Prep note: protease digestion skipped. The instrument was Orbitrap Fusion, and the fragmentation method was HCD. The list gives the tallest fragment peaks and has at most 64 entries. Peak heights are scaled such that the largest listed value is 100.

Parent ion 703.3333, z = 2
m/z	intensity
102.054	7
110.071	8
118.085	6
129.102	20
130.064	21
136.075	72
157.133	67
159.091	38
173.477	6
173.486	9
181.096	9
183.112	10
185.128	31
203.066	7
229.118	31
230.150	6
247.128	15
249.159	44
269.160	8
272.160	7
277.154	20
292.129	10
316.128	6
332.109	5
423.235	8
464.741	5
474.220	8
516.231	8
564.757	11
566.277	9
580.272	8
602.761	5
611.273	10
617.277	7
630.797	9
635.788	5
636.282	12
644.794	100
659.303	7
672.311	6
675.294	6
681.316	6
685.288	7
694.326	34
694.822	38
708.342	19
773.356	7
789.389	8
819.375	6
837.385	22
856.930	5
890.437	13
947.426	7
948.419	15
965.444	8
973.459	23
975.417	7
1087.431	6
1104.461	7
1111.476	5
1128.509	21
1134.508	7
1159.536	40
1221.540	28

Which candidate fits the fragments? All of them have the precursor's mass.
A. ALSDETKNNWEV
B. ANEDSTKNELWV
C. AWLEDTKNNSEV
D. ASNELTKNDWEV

A

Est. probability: 0.99
Peaks accounted for: 118.09 is y1, 247.13 is y2, 789.39 is y6, 890.44 is y7, 1134.51 is y9, 1221.54 is y10, 611.27 is y10^2, 185.13 is b2, 272.16 is b3, 516.23 is b5, 617.28 is b6, 973.46 is b9, 1159.54 is b10, 580.27 is b10^2, 644.79 is b11^2, 229.12 is y2-H2O, 602.76 is y10-NH3^2, 659.30 is y11-NH3^2, 635.79 is b11-H2O^2, 636.28 is b11-NH3^2, 157.13 is a2, 694.33 is precursor-H2O^2, 694.82 is precursor-NH3^2, 203.07 is internal-SD, 230.15 is internal-TK, 316.13 is internal-WE, 332.11 is internal-SDE, 474.22 is internal-DETK, 102.05 is imm(E), 159.09 is imm(W)
Looks chimeric with: YLYQEGNNGPHL/2 at m/z 702.83, with 269.16 is y2, 277.15 is b2, 423.24 is y4, 708.34 is y7, 837.39 is y8, 965.44 is y9, 1128.51 is y10